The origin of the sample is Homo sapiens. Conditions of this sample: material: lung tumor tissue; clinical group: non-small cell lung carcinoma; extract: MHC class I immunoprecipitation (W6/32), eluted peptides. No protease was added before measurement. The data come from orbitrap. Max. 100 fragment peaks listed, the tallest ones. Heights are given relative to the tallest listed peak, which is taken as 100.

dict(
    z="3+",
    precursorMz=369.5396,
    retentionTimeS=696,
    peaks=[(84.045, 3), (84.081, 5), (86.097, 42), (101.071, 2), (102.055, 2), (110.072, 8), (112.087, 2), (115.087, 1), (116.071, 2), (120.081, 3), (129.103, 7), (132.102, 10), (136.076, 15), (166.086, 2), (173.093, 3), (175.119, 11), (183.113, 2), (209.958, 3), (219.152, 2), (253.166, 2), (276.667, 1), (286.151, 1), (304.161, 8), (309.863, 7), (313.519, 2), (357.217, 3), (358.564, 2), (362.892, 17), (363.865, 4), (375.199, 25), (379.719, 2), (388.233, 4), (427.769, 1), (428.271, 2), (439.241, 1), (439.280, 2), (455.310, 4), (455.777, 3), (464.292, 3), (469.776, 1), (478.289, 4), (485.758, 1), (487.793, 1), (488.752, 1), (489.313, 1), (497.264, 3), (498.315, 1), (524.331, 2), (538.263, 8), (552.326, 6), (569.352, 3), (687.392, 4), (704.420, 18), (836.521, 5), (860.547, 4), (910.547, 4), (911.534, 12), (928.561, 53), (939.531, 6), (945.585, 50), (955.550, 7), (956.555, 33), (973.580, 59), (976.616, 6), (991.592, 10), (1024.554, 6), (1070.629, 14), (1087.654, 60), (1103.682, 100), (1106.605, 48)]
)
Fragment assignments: 84.045 (imm(E-18)), 84.081 (imm(K-17)), 86.097 (imm(L/I)), 102.055 (imm(E)), 112.087 (imm(R-17)), 136.076 (imm(Y)), 175.119 (y1), 219.152 (b4-18^2+), 253.166 (b2-17), 276.667 (b5-17^2+), 286.151 (y2-18), 304.161 (y2), 363.865 (prec-17^3+), 375.199 (y3), 455.310 (b4), 488.752 (y8-17^2+), 497.264 (y8^2+), 538.263 (y4), 552.326 (b5-17), 569.352 (b5), 1106.605 (prec)
Best hit: LRKGNYAER
Match probability: 0.99
Modifications: none | Molecular formula: C47H79N17O14 | Monoisotopic mass: 1105.5992 Da | Precursor error: -2.0 ppm | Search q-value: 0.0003 | Neutral mass: 1105.597 Da